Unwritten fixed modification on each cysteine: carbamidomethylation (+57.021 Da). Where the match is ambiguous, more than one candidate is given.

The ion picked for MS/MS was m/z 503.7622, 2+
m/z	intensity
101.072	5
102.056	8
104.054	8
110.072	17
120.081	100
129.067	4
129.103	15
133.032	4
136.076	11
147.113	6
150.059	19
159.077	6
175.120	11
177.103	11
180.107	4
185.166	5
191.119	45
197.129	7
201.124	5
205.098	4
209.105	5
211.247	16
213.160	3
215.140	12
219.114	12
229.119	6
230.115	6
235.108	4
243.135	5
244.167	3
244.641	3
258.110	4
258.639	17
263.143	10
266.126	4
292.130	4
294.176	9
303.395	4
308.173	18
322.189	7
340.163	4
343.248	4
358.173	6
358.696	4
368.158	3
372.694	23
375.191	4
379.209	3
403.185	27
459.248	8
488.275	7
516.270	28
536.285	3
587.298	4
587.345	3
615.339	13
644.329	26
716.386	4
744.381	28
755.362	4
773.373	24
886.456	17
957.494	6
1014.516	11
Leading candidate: HAGHLVEIM (near certain)
Mods: none; Theoretical neutral mass: 1005.5066 Da; Error: +3.2 ppm; Intensity explained: 35%; Bond coverage: 7 of 8; From protein: Carboxypeptidase (anon-WO02059370.13, Q9VDT5); Cleavage: one end was not made by the enzyme; Residues the ladder does not order: H1-A2
Assigned peaks:
516.270 b5+
744.381 b7+
403.185 b4+
372.694 b7++
150.059 y1+
308.173 b6++
258.639 b5++
110.072 immonium H
615.339 b6+
263.143 y2+
104.054 immonium M
102.056 immonium E
488.275 a5+
209.105 b2+
266.126 b3+
375.191 a4+
716.386 a7+
379.209 internal AGHL
587.345 a6+

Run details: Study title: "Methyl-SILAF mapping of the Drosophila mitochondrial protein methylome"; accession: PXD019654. This one is from Drosophila melanogaster. The protein sample was treated with trypsin for digestion. Dissociation method: HCD.